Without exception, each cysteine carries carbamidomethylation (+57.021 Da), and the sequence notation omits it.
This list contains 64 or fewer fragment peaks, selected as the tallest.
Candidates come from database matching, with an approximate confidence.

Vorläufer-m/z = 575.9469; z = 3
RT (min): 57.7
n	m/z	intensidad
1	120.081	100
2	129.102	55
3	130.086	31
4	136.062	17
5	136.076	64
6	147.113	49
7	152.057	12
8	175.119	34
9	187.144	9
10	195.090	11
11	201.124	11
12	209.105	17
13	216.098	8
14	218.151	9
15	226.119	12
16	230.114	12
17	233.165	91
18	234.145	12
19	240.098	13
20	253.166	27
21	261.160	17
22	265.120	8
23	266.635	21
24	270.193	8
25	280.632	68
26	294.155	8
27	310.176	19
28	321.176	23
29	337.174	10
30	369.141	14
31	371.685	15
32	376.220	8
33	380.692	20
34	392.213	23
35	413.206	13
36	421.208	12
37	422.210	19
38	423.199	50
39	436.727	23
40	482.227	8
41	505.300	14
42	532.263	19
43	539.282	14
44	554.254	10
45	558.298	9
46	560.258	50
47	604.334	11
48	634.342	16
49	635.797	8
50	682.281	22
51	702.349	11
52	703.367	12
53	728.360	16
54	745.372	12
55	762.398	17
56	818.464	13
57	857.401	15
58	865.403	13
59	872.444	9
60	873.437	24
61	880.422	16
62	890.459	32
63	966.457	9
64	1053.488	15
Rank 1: HGVEHLSTYYTQYK [99%]
Mods: none; Formula: C79H112N20O24; Monoisotopic mass: 1724.8158 Da; Mass error: +1.8 ppm; Matched intensity: 42%; Cleavages seen: 11 of 13; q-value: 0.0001; Source protein: Large ribosomal subunit protein eL21 (rpl-21, P34334); Residues: 22-35; Organism: Caenorhabditis elegans; Observed mass: 1724.819 Da; Stretches of unproven order: H1-G2, T11-Q12
Peak assignments:
129.102: y1-H2O+
130.086: y1-NH3+
136.076: imm Y
147.113: y1+
195.090: b2+
280.632: b5++
294.155: b3+
310.176: y2+
337.174: b6++
371.685: b7-H2O++
380.692: b7++
421.208: y3-NH3+
422.210: b8-H2O++
423.199: b4+
532.263: a5+
539.282: y4+
560.258: b5+
635.797: b11-H2O++
702.349: y5+
865.403: y6+
966.457: y7+
1053.488: y8+

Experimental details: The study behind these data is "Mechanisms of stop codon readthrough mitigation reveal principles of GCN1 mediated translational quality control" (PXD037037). The study covers Caenorhabditis elegans and Homo sapiens. Digestion of the proteins employed trypsin. Measured on Q Exactive HF (HCD).